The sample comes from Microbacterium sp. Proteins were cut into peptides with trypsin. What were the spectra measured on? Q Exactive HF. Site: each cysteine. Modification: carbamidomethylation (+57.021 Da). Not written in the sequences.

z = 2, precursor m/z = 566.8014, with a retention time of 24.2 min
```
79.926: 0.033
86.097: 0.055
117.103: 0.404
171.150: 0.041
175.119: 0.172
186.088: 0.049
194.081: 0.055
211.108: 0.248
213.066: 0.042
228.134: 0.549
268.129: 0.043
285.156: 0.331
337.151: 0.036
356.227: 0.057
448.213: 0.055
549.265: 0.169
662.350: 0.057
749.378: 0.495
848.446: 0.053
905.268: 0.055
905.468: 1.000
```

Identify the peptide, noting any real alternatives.
VQGVSLTGSER
Est. probability: 99%

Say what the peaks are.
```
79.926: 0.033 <?>
86.097: 0.055 <imm(L/I)>
117.103: 0.404 <?>
171.150: 0.041 <?>
175.119: 0.172 <y_1>
186.088: 0.049 <int QG>
194.081: 0.055 <?>
211.108: 0.248 <b_2-NH3>
213.066: 0.042 <?>
228.134: 0.549 <b_2>
268.129: 0.043 <b_3-NH3>
285.156: 0.331 <b_3>
337.151: 0.036 <?>
356.227: 0.057 <?>
448.213: 0.055 <y_4>
549.265: 0.169 <y_5>
662.350: 0.057 <y_6>
749.378: 0.495 <y_7>
848.446: 0.053 <y_8>
905.268: 0.055 <?>
905.468: 1.000 <y_9>
```

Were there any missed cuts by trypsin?
No.